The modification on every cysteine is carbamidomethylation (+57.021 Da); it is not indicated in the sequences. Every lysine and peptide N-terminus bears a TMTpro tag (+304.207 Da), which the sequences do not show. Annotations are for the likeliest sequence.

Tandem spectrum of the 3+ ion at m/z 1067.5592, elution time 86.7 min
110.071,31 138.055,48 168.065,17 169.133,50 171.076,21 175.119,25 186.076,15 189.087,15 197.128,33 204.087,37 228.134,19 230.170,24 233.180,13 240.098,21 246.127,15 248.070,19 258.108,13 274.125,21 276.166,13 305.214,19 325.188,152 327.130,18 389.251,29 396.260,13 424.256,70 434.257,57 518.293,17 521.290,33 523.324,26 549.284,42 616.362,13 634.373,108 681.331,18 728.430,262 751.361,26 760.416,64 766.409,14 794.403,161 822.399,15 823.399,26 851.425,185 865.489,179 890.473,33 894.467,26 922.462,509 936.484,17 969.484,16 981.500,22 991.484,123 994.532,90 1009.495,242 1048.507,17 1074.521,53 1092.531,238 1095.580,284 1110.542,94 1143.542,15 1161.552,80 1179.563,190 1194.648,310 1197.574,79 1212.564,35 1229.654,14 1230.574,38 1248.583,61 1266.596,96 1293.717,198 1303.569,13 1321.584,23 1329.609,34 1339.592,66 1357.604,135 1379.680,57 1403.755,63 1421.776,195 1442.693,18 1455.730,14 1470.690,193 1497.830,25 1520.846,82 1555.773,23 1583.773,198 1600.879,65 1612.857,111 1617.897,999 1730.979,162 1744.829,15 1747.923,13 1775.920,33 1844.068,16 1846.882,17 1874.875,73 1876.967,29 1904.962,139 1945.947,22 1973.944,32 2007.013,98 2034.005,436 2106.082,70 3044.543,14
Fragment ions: {"175.119": "y1 +R", "276.166": "y2 +T", "389.251": "y3 +L", "518.293": "y4 +E", "728.430": "y6 +PL", "865.489": "y7 +H", "994.532": "y8 +E", "1095.580": "y9 +T", "1194.648": "y10 +V", "1293.717": "y11 +V", "1421.776": "y12 +Q", "1520.846": "y13 +V", "1617.897": "y14 +P", "1730.979": "y15 +L", "1844.068": "y16 +L", "434.257": "b1 +E", "521.290": "b2 +S", "634.373": "b3 +L", "794.403": "b4 +C", "851.425": "b5 +G", "922.462": "b6 +A", "1009.495": "b7 +S", "1110.542": "b8 +T", "1197.574": "b9 +S", "1357.604": "b10 +C", "1470.690": "b11 +L", "1583.773": "b12 +L", "2007.013": "b16", "2106.082": "b17 +V", "1403.755": "y12-18", "1600.879": "y14-17", "616.362": "b3-18", "991.484": "b7-18", "1092.531": "b8-18", "1179.563": "b9-18", "1339.592": "b10-18", "766.409": "a4", "894.467": "a6", "981.500": "a7", "1329.609": "a10", "1442.693": "a11", "1555.773": "a12", "169.133": "internal-PV-28", "171.076": "internal-ST-18", "189.087": "internal-ST", "197.128": "internal-PV", "228.134": "internal-VQ", "248.070": "internal-SC", "325.188": "internal-PVQ", "424.256": "internal-PVQV", "523.324": "internal-PVQVV", "110.071": "Imm-H", "305.214": "tag ion"}
Sequences that fit:
#1 ESLCGASTSCLLPVQVVTEHPLELTR: 0.99
PTMs: only the fixed ones; Chemical formula: C131[13C]7H231N35[15N]2O45S2; Mass error: +0.5 ppm; Matched intensity: 76%; Precursor neutral mass: 3199.656 Da

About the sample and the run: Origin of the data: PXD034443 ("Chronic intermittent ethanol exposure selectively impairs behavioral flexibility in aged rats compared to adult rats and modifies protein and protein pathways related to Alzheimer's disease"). The sample was taken from Rattus norvegicus. Recorded for this sample: material: hippocampus; time: aged (70 weeks old at start); tmt mix: ethanol gavage and water gavage rats; fraction: 2. Peptides were generated by digestion with trypsin. What were the spectra measured on? Q Exactive HF.